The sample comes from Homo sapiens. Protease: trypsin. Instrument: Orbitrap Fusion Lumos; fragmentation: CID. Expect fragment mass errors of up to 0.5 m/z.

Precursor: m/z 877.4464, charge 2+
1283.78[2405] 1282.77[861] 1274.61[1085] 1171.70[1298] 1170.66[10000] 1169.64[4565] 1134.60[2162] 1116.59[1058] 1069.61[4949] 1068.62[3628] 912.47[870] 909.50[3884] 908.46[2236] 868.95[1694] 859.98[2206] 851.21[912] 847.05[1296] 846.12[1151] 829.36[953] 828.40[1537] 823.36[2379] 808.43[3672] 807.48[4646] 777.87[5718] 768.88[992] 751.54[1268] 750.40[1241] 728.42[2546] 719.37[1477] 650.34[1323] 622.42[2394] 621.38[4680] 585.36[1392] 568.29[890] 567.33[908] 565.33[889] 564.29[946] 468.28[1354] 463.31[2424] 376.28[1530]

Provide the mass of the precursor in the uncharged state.
Take the m/z, subtract 1.00728, multiply what remains by 2, and you get 1752.878 Da.

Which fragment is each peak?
{"376.28": "y1 +K(+229.16)", "463.31": "y2 +S", "564.29": "y3 +T", "621.38": "y4 +G", "750.40": "y5 +E", "807.48": "y6 +G", "908.46": "y7 +T", "1068.62": "y8 +C(+57.02)", "1169.64": "y9 +T", "1282.77": "y10 +I", "777.87": "y13 2+ +VGD", "585.36": "b6", "567.33": "b6-H2O", "828.40": "b8-H2O", "622.42": "y4 13C", "829.36": "b8-H2O 13C"}

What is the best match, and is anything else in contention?
VTVGDITC(+57.02)TGEGTSK(+229.16) (prob. 99%)

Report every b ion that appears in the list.
b6.

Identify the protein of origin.
Interferon-inducible double-stranded RNA-dependent protein kinase activator A (PRKRA, O75569), residues 70 to 84.

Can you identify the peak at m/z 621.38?
m/z 621.38 is due to y4, that is, the last 4 residues (GTSK), charge 1+.